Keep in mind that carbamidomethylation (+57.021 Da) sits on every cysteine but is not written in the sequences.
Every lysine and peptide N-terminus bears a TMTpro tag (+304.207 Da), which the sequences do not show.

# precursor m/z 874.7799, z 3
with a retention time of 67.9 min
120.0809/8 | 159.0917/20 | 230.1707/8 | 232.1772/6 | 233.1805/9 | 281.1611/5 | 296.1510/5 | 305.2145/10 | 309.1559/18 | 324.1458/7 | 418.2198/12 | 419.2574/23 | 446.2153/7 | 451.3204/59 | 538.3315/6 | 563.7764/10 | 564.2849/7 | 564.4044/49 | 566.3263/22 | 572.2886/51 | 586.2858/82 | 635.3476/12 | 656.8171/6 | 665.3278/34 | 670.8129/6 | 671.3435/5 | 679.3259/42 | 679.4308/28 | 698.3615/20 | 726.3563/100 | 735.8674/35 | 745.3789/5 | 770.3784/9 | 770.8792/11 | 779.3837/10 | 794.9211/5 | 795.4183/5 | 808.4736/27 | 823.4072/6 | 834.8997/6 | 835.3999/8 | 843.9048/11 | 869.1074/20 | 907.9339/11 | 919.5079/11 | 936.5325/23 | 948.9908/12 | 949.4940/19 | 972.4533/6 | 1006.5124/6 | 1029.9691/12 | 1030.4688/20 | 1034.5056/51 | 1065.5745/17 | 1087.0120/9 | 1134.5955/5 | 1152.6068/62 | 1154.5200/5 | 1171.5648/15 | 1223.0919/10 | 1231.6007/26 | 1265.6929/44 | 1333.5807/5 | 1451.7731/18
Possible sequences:
1. NFCPPNHWLSEQEDIK	99%
Modifications: only the fixed ones
Theoretical neutral mass: 2621.3194 Da
Matched intensity: 82%
Bonds covered: 14 of 15
Protein match: Ubiquitin-protein ligase E3C (Ube3c, Q80U95)
Organism: Mus musculus
Marked peaks:
y1: 451.3204
y2: 564.4044
y3: 679.4308
y4: 808.4736
y5: 936.5325
y6: 1065.5745
y7: 1152.6068
y8: 1265.6929
y9: 1451.7731
y10++: 794.9211
y13++: 948.9908
b1: 419.2574
b2: 566.3263
b3: 726.3563
b4: 823.4072
b6: 1034.5056
b7: 1171.5648
b7++: 586.2858
b8++: 679.3259
b9++: 735.8674
b10++: 779.3837
b11++: 843.9048
b12++: 907.9339
b13++: 972.4533
b14++: 1029.9691
y5-NH3: 919.5079
y7-H2O: 1134.5955
b8-NH3++: 670.8129
b10-H2O++: 770.3784
b11-H2O++: 834.8997
a2: 538.3315
a3: 698.3615
a4: 795.4183
a6: 1006.5124
prec-NH3+++: 869.1074
internal-HW-CO: 296.1510
internal-PPN: 309.1559
internal-HW: 324.1458
internal-PPNH: 446.2153
internal-PPNHWL: 745.3789
Imm-F: 120.0809
Imm-W: 159.0917
intact tag: 305.2145
b10-H2O++ iso1: 770.8792
b11-H2O++ iso1: 835.3999
y13++ iso1: 949.4940
b14++ iso1: 1030.4688

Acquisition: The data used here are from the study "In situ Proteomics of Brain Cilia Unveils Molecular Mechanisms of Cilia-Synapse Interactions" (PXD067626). The sample originates from Mus musculus. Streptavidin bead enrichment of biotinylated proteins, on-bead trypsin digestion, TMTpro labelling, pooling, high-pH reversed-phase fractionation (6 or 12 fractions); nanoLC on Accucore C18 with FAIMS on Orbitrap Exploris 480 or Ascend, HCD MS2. Sample details: extract: streptavidin-enriched biotinylated proteins; fraction: fraction 6. The proteins were cleaved with trypsin. Dissociation method: HCD.